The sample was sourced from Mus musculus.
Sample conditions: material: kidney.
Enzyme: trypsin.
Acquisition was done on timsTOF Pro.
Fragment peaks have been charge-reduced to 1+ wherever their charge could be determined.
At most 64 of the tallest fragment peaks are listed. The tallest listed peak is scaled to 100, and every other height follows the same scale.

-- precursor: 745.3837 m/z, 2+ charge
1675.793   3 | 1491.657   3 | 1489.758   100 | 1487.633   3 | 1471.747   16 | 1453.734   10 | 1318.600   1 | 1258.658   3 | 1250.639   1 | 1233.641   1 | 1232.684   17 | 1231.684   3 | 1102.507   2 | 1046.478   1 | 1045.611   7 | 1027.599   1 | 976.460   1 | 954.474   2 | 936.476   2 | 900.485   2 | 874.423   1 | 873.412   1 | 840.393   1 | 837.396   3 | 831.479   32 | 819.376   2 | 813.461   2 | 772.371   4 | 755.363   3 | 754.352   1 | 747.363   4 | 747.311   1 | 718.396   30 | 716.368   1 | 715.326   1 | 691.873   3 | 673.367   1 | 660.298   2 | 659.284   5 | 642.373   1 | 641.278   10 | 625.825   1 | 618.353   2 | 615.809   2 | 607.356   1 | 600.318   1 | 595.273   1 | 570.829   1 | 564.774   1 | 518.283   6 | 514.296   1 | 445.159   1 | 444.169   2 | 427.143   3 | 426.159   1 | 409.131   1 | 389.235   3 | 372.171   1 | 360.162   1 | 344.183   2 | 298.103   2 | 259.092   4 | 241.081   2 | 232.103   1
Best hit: EEGEK(hib)LTVEELK, 90%
Calculated mass: 1488.7559 Da
Explained intensity: 67%
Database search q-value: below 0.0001
Organism: Mus musculus
Observed mass: 1488.753 Da
Order not fixed by the main ion series: G3-E4, E10-K12
Labelled peaks:
* 241.081 = b2-H2O
* 259.092 = b2
* 298.103 = b3-H2O
* 389.235 = y3
* 427.143 = b4-H2O
* 445.159 = b4
* 514.296 = y8-H2O(2+)
* 518.283 = y4
* 600.318 = y5-NH3
* 641.278 = b5-H2O
* 659.284 = b5
* 718.396 = y6
* 754.352 = b6-H2O
* 772.371 = b6
* 813.461 = y7-H2O
* 831.479 = y7
* 873.412 = b7
* 954.474 = b8-H2O
* 1027.599 = y8-H2O
* 1045.611 = y8
* 1231.684 = y10
* 1489.758 = precursor